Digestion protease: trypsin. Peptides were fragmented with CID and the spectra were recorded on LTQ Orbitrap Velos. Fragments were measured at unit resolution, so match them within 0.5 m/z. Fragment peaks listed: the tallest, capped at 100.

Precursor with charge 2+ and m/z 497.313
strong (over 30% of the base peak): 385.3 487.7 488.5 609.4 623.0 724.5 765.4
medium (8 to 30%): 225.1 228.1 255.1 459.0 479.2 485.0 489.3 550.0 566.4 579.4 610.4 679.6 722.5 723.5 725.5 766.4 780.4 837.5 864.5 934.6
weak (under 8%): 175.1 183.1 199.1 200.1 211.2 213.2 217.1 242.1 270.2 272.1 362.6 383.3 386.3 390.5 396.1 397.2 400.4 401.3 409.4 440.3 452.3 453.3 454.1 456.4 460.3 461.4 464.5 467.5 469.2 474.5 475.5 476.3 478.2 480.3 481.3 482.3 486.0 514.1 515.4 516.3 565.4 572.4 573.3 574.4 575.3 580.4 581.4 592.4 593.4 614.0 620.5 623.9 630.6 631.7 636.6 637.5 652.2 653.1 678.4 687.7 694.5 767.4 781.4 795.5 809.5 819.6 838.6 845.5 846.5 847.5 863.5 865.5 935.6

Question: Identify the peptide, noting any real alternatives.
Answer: RIPLEIPR (prob. 99%)

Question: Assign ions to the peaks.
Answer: y1 at 175.1 | y2-NH3 at 255.1 | b2 at 270.2 | y2 at 272.1 | y3 at 385.3 | y3 M+1 at 386.3 | p-H2O^2 at 488.5 | b5-NH3 at 592.4 | b5 at 609.4 | b6 at 722.5 | b6 M+1 at 723.5 | y6 at 724.5 | y6 M+1 at 725.5 | y7 at 837.5 | y7 M+1 at 838.6

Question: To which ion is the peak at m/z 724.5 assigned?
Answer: The signal at m/z 724.5 is annotated y6: the last 6 residues (PLEIPR), charge 1+.

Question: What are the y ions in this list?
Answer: y1, y2, y3, y6 and y7.